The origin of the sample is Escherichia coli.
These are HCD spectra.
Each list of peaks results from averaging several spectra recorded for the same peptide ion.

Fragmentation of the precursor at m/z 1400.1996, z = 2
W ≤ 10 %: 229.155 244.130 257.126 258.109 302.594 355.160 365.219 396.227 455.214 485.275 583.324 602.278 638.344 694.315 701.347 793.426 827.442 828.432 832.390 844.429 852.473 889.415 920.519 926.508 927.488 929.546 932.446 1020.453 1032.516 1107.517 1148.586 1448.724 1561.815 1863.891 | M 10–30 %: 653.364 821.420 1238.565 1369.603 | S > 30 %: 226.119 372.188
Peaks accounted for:
mz,ion
372.19,y3
485.28,y4
653.36,y6
920.52,y9
832.39,b7
889.42,b8
1020.45,b9
1238.57,b11
257.13,y2-H2O
258.11,y2-NH3
355.16,y3-NH3
226.12,int(PQ)
365.22,int(PAVP)
396.23,int(PALN)
455.21,int(PLED)
602.28,int(PLEDF)
701.35,int(PLEDFV)
Top candidate: MPLEDFVGMFAM[+15.9949]PALNVPAVPAIPQQ - 90%
Modifications: oxidation on M12
Molecular formula: C128H199N29O35S3
Calculated monoisotopic mass: 2798.3846 Da
Intensity explained: 65%
Bonds covered: 8 of 25
Stretches of unproven order: M1-V7, F10-A11, M12-V17, P18-V20, P21-A22, P24-Q26